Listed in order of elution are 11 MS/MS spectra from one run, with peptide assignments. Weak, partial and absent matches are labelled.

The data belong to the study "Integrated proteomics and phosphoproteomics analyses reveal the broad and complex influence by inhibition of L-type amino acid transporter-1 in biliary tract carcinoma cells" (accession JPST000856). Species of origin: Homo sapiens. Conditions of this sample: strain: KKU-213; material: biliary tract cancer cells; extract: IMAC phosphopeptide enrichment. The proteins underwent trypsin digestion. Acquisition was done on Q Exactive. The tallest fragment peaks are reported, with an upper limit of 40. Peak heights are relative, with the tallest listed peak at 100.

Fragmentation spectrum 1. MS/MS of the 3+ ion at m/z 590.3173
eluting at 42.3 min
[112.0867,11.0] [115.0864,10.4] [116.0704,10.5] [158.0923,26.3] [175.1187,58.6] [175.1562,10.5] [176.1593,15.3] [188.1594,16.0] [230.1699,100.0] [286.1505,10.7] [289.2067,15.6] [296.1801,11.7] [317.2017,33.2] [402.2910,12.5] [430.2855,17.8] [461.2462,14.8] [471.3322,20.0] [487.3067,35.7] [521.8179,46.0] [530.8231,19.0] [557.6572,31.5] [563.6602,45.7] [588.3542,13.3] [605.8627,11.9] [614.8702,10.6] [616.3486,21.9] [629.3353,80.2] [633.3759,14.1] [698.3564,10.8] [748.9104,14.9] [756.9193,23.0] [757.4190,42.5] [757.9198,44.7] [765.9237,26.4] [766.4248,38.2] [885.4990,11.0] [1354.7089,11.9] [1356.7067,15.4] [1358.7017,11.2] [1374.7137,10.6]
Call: [+229.1629]-SLGEK[+229.1629]S[+79.9663]PAASGAR [very strong, 99%]
Elemental formula: C66[13C]8H128N19[15N]2O26P
Monoisotopic mass: 1767.9286 Da
Share of listed intensity explained: 56%
Observed mass: 1767.930 Da
Order taken from the database: K5-S6, P7-A8, A9-A12
Assigned peaks:
mz,ion
230.1699,intact tag
629.3353,y7
175.1187,y1
521.8179,b6-H3PO4++
487.3067,b3
317.2017,b1
557.6572,precursor-H3PO4+++
158.0923,y1-NH3
616.3486,b4
430.2855,b2
289.2067,a1
461.2462,y5
588.3542,a4
402.2910,a2
605.8627,b8-H3PO4++
112.0867,Imm-R-NH3
698.3564,y8-H3PO4
286.1505,y3-NH3

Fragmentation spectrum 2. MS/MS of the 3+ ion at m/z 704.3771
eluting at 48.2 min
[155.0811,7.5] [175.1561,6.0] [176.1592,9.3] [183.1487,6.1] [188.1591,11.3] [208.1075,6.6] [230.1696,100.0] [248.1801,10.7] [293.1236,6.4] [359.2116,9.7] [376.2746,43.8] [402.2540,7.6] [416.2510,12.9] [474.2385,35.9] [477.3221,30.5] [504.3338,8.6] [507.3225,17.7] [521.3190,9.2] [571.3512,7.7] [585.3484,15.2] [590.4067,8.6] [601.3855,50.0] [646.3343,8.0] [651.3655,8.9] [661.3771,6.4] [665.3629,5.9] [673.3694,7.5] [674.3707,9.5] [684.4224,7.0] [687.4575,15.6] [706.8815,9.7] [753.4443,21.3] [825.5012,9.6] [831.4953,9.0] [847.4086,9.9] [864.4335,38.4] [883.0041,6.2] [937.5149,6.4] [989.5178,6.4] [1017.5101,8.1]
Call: [+229.1629]-EDK[+229.1629]PIQC[+57.0215]T[+79.9663]PQK[+229.1629] [very strong, 99%]
Elemental formula: C80[13C]12H155N19[15N]3O29PS
Monoisotopic mass: 2110.1102 Da
Share of listed intensity explained: 52%
Observed mass: 2110.109 Da
Order taken from the database: P4-I5
Assigned peaks:
mz,ion
230.1696,intact tag
601.3855,y3
376.2746,y1
474.2385,b2
585.3484,b6++
416.2510,b3++
706.8815,b8-H3PO4++
359.2116,b1
521.3190,b5++
831.4953,b3
504.3338,y2
684.4224,y4-H3PO4
665.3629,b7++

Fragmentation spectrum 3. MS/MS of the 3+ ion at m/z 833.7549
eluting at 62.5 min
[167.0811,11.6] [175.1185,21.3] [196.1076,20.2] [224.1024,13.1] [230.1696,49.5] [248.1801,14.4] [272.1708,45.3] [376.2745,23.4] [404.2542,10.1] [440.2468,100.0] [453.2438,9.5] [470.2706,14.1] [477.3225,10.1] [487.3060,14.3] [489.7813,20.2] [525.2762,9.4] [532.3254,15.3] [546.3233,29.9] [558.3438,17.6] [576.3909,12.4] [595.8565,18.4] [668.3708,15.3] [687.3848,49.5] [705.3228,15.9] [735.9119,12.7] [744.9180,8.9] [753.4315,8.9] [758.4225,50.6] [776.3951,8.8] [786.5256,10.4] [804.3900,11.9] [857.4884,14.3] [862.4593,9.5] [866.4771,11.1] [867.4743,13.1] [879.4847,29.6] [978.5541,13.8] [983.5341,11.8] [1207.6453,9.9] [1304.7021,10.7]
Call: [+229.1629]-RPPSPDVIVLSDNEQPSS[+79.9663]PR [moderate, 80%]; [+229.1629]-RPPSPDVIVLSDNEQPS[+79.9663]SPR [very weak, 10%]
Observed mass: 2498.243 Da
Assigned peaks (best match):
mz,ion
440.2468,b6++
230.1696,intact tag
272.1708,y2
546.3233,b8++
879.4847,b6
175.1185,y1
489.7813,b7++
595.8565,b9++
978.5541,b7
862.4593,b6-NH3
525.2762,y5-H3PO4
744.9180,b12-NH3++
753.4315,b12++

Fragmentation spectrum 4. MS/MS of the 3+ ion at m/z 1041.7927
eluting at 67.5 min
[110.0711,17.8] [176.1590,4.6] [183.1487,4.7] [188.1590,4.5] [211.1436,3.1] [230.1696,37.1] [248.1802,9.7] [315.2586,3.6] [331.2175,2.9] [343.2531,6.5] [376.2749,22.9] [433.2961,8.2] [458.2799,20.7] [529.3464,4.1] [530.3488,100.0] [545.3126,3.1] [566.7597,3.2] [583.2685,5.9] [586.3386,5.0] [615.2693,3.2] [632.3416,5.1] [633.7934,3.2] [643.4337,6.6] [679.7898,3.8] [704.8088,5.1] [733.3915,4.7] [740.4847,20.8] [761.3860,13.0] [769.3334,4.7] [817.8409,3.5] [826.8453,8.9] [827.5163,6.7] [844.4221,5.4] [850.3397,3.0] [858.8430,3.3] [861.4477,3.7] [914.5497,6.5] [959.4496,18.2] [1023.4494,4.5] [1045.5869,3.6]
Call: [+229.1629]-LDSSEM[+15.9949]DHS[+79.9663]ENEDYTMSSPLPGK[+229.1629] [very strong, 99%]
Elemental formula: C121[13C]8H202N29[15N]2O52PS2
Monoisotopic mass: 3122.3503 Da
Share of listed intensity explained: 82%
Observed mass: 3122.356 Da
Order taken from the database: M6-D7, H8-T15
Assigned peaks:
mz,ion
530.3488,y3
230.1696,intact tag
376.2749,y1
740.4847,y5
458.2799,b2
959.4496,b7-CH4SO
110.0711,Imm-H
761.3860,b5
433.2961,y2
827.5163,y6
643.4337,y4
914.5497,y7
343.2531,b1
844.4221,b6-CH4SO
632.3416,b4
183.1487,internal PL-CO
733.3915,a5
1023.4494,b7
679.7898,b10-H3PO4++
315.2586,a1
1045.5869,y8
858.8430,b13-H3PO4++
615.2693,b9-H3PO4++
211.1436,internal PL
545.3126,b3

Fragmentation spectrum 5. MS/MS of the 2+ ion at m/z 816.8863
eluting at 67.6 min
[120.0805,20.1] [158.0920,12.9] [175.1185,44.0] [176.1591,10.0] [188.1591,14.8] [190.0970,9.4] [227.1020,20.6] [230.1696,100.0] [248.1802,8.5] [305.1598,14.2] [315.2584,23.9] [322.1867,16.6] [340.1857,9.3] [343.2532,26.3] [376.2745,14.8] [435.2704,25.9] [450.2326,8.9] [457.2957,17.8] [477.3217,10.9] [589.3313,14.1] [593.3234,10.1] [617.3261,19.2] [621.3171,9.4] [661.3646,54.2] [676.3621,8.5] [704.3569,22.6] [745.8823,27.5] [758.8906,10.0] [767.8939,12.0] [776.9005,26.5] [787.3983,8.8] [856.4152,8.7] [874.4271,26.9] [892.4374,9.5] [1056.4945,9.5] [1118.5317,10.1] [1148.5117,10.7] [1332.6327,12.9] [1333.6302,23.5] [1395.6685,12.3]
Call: [+229.1629]-LNC[+57.0215]STS[+79.9663]PEIFR [strong, 90%]; [+229.1629]-LNC[+57.0215]ST[+79.9663]SPEIFR [very weak, 5%]
Elemental formula: C64[13C]4H111N17[15N]O24PS
Monoisotopic mass: 1631.7581 Da
Share of listed intensity explained: 66%
Observed mass: 1631.758 Da
Order taken from the database: T5-S6, P7-E8
Assigned peaks (best match):
mz,ion
230.1696,intact tag
661.3646,y5
175.1185,y1
874.4271,b6-H3PO4
343.2532,b1
435.2704,y3
315.2584,a1
704.3569,b4
227.1020,internal PE
120.0805,Imm-F
617.3261,b3
457.2957,b2
322.1867,y2
305.1598,y2-NH3
589.3313,a3
158.0920,y1-NH3
767.8939,precursor-H3PO4++
340.1857,internal PEI
787.3983,b5-H2O
676.3621,a4

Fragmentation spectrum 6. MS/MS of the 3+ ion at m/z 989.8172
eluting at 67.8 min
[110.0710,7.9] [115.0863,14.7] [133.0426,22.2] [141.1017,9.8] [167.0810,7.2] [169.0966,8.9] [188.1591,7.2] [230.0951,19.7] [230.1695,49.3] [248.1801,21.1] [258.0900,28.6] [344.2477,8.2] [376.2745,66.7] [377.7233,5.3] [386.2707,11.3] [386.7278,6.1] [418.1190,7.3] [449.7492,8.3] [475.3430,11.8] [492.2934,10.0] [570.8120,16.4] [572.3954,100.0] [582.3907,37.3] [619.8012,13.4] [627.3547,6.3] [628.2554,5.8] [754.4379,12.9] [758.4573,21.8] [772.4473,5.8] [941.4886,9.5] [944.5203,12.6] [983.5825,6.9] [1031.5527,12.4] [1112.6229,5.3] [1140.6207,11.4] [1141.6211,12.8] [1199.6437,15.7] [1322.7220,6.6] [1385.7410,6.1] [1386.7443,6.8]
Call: [+229.1629]-RLTGDS[+79.9663]GIELC[+57.0215]PC[+57.0215]PASGEGEPVK[+229.1629] [moderate, 75%]; [+229.1629]-RLT[+79.9663]GDSGIELC[+57.0215]PC[+57.0215]PASGEGEPVK[+229.1629] [very weak, 25%]
Observed mass: 2966.430 Da
Assigned peaks (best match):
mz,ion
572.3954,y3
376.2745,y1
230.1695,intact tag
582.3907,b3-H2O
258.0900,internal C[+57.0215]P
133.0426,Imm-C(cam)
758.4573,y5
230.0951,internal C[+57.0215]P-CO
570.8120,b9-H3PO4++
1199.6437,y10
619.8012,b9++
754.4379,b5-H2O
1141.6211,b9-H3PO4 M+1
944.5203,y7
1031.5527,y8
475.3430,y2
1140.6207,b9-H3PO4
386.2707,b1
141.1017,internal PA-CO
169.0966,internal PA
449.7492,b7-H3PO4++
418.1190,internal C[+57.0215]PC[+57.0215]
627.3547,b10-H3PO4++
386.7278,b5++
772.4473,b5
377.7233,b5-H2O++

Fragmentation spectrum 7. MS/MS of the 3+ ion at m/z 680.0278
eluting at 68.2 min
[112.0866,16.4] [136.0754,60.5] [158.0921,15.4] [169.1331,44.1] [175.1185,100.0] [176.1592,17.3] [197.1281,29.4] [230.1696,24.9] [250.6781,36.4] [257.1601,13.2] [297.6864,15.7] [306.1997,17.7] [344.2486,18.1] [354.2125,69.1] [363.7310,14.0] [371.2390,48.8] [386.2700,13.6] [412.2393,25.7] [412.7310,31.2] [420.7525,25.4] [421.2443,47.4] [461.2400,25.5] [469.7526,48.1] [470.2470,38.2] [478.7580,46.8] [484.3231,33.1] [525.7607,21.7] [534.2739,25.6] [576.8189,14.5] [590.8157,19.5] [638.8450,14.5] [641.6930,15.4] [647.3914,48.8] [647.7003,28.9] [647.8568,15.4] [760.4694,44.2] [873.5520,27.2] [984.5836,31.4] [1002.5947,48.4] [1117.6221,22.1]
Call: [+229.1629]-RRS[+79.9663]PDDELLYLPVR [very strong, 99%]
Elemental formula: C84[13C]4H146N24[15N]O28P
Monoisotopic mass: 2037.0611 Da
Share of listed intensity explained: 66%
Observed mass: 2037.062 Da
Order taken from the database: R2-D5, P12-V13
Assigned peaks:
mz,ion
175.1185,y1
354.2125,y3-NH3
136.0754,Imm-Y
371.2390,y3
647.3914,y5
1002.5947,y8
469.7526,b6-H3PO4++
760.4694,y6
169.1331,internal PV-CO
484.3231,y4
984.5836,y8-H2O
197.1281,internal PV
873.5520,y7
412.2393,b5-H3PO4++
534.2739,b7-H3PO4++
230.1696,intact tag
1117.6221,y9
590.8157,b8-H3PO4++
306.1997,b3-H3PO4++
112.0866,Imm-R-NH3
158.0921,y1-NH3
386.2700,b1
257.1601,y2-NH3

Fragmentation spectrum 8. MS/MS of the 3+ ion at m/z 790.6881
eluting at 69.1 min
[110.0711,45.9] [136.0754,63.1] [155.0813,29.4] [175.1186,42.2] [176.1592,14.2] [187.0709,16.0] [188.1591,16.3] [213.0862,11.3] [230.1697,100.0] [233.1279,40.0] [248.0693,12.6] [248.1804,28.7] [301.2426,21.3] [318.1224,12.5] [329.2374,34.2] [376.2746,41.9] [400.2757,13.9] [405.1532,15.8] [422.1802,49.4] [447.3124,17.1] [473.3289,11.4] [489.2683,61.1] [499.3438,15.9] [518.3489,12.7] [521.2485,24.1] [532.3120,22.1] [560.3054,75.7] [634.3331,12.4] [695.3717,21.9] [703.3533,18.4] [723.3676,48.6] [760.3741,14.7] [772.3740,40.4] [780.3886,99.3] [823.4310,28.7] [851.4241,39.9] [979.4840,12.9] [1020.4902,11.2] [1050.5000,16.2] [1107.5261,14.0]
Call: [+229.1629]-VC[+57.0215]AYGAQGEGPYSS[+79.9663]LVSC[+57.0215]R [strong, 90%]; [+229.1629]-VC[+57.0215]AYGAQGEGPYS[+79.9663]SLVSC[+57.0215]R [very weak, 5%]
Elemental formula: C94[13C]4H154N26[15N]O35PS2
Monoisotopic mass: 2369.0384 Da
Share of listed intensity explained: 73%
Observed mass: 2369.042 Da
Order taken from the database: G8-S14, S17-C18
Assigned peaks (best match):
mz,ion
230.1697,intact tag
780.3886,b5
560.3054,b3
136.0754,Imm-Y
489.2683,b2
422.1802,y3
723.3676,b4
175.1186,y1
851.4241,b6
329.2374,b1
155.0813,internal GP
823.4310,a6
521.2485,y4
532.3120,a3
695.3717,a4
301.2426,a1
703.3533,y6-H3PO4
1050.5000,y9-H3PO4
187.0709,internal GE
405.1532,y3-NH3
1107.5261,y10-H3PO4
979.4840,b7
248.0693,internal SC[+57.0215]
318.1224,y2-NH3
634.3331,y5

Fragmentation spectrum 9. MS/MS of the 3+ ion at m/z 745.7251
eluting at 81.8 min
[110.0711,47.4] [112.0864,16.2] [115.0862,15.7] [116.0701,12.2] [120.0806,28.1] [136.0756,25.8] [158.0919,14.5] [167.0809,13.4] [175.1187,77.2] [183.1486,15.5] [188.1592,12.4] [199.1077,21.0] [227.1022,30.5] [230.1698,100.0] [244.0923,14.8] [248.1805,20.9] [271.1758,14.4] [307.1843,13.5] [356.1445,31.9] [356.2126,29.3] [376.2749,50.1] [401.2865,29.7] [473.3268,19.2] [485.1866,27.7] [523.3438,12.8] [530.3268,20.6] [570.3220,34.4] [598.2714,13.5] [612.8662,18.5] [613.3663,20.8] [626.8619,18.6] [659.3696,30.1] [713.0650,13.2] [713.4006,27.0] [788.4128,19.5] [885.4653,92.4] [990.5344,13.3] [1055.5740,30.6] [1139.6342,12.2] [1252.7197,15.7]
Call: [+229.1629]-AS[+79.9663]SRLENLGIPEEELLR [weak, 55%]; [+229.1629]-ASS[+79.9663]RLENLGIPEEELLR [weak, 40%]
Observed mass: 2234.153 Da
Assigned peaks (best match):
mz,ion
230.1698,intact tag
885.4653,y7
175.1187,y1
570.3220,b9-H3PO4++
356.1445,internal PEE
1055.5740,y9
227.1022,internal PE
659.3696,y5
401.2865,y3
485.1866,internal PEEE
713.4006,precursor-H3PO4+++ M+1
199.1077,internal PE-CO
613.3663,b4-H3PO4
530.3268,y4
788.4128,y6
626.8619,b10-H3PO4++
112.0864,Imm-R-NH3
1252.7197,b10-H3PO4
244.0923,internal EN
158.0919,y1-NH3
271.1758,y2-NH3
598.2714,internal PEEEL
307.1843,b4-H3PO4++
713.0650,precursor-H3PO4+++
1139.6342,b9-H3PO4

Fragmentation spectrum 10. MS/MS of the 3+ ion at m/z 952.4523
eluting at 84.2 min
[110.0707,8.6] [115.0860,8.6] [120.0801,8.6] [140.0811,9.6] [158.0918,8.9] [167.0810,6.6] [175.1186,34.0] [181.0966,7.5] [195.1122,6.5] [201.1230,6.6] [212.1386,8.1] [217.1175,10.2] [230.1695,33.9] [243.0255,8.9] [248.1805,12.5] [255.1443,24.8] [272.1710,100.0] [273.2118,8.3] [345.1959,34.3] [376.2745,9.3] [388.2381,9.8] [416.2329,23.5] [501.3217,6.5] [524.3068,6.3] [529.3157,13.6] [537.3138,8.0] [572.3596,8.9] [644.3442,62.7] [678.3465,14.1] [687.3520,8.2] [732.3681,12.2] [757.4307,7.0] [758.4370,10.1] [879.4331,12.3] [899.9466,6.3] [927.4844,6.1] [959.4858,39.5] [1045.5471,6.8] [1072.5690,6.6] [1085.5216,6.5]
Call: [+229.1629]-DALDLSDINSEPPRGS[+79.9663]FPSFEPR [moderate, 75%]; [+229.1629]-DALDLSDINS[+79.9663]EPPRGSFPSFEPR [very weak, 20%]
Observed mass: 2854.335 Da
Assigned peaks (best match):
mz,ion
272.1710,y2
644.3442,b4
959.4858,b7
345.1959,b1
175.1186,y1
230.1695,intact tag
255.1443,y2-NH3
416.2329,b2
678.3465,y12-H3PO4++
529.3157,b3
879.4331,y7
732.3681,y6
388.2381,a2
158.0918,y1-NH3
120.0801,Imm-F
757.4307,b5
201.1230,internal LS
1072.5690,b8
195.1122,internal PP
501.3217,a3
899.9466,y16-H3PO4++

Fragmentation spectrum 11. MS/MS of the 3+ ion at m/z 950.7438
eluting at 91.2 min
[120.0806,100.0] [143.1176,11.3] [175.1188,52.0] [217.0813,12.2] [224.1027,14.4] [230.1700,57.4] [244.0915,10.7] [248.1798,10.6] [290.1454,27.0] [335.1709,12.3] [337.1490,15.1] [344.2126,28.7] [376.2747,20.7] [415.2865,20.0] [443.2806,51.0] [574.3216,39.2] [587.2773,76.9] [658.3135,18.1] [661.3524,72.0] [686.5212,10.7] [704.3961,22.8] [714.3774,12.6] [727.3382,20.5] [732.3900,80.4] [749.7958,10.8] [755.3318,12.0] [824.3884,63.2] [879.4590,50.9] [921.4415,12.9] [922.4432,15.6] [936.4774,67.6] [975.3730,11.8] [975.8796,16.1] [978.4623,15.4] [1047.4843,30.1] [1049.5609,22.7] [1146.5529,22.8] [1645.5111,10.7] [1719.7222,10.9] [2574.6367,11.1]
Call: [+229.1629]-NVMSAFGLTDDQVS[+79.9663]GPPS[+79.9663]APAEDR [strong, 90%]; [+229.1629]-NVMSAFGLT[+79.9663]DDQVSGPPS[+79.9663]APAEDR [very weak, 5%]
Elemental formula: C111[13C]4H183N30[15N]O47P2S
Monoisotopic mass: 2849.2183 Da
Share of listed intensity explained: 79%
Observed mass: 2849.210 Da
Order taken from the database: T9-S18, P20-E22
Assigned peaks (best match):
mz,ion
120.0806,Imm-F
732.3900,b5
587.2773,y5
661.3524,b4
936.4774,b7
824.3884,y8-H3PO4
230.1700,intact tag
175.1188,y1
443.2806,b2
879.4590,b6
574.3216,b3
344.2126,b1
290.1454,y2
704.3961,a5
1049.5609,b8
727.3382,y7-H3PO4
415.2865,a2
658.3135,y6
978.4623,y10-H3PO4
921.4415,y9-H3PO4
714.3774,b5-H2O
217.0813,internal TD
244.0915,internal DQ